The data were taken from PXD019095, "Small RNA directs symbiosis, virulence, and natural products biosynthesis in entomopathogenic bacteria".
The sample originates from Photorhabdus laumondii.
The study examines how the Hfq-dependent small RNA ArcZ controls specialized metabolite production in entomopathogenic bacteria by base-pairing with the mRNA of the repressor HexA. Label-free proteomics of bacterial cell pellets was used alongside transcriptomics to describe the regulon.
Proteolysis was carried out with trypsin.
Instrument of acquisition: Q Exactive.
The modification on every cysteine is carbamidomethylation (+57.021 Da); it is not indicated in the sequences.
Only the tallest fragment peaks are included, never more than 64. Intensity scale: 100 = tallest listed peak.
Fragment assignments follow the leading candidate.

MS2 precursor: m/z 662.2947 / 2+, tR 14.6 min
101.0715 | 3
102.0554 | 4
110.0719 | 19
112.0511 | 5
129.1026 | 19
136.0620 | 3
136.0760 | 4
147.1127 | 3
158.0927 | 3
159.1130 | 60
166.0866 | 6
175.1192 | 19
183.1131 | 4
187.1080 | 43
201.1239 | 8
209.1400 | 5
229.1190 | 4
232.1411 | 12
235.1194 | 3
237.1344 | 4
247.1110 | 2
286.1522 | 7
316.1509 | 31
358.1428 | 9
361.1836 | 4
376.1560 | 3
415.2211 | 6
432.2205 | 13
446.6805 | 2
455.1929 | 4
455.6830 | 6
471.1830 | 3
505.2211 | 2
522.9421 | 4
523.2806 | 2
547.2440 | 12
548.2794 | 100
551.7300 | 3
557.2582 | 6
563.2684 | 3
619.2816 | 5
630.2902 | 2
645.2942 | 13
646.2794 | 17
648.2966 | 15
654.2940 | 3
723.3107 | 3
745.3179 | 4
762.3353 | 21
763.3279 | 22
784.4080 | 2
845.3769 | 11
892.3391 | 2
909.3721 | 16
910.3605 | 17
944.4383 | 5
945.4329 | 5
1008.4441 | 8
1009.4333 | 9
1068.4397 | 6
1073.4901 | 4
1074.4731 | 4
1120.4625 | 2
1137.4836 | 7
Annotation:
  175.12 y1 +R
  232.14 y2 +G
  361.18 y3 +E
  432.22 y4 +A
  547.24 y5 +D
  648.30 y6 +T
  762.34 y7 +N
  909.37 y8 +M(ox)
  455.19 y8++
  1008.44 y9 +V
  1137.48 y10 +E
  187.11 b2 +SV
  316.15 b3 +E
  415.22 b4 +V
  158.09 y1-NH3
  630.29 y6-H2O
  745.32 y7-NH3
  845.38 y8-CH4SO
  446.68 y8-NH3++
  944.44 y9-CH4SO
  1073.49 y10-CH4SO
  1120.46 y10-NH3
  159.11 a2
  201.12 int(VE-CO)
  229.12 int(VE)
  247.11 int(VM(ox))
  358.14 int(EVM(ox)-H2O)
  376.16 int(EVM(ox))
  102.06 immonium E
  910.36 y8 isotope
  945.43 y9-CH4SO isotope
  1009.43 y9 isotope
Sequence: SVEVM(ox)NTDAEGR (0.99)
Molecular formula: C51H86N16O23S | Share of listed intensity explained: 56% | Cleavages seen: 10 of 11 | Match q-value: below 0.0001 | Protein: Peptidase B (pepB, Q7N231) | Location: 271-282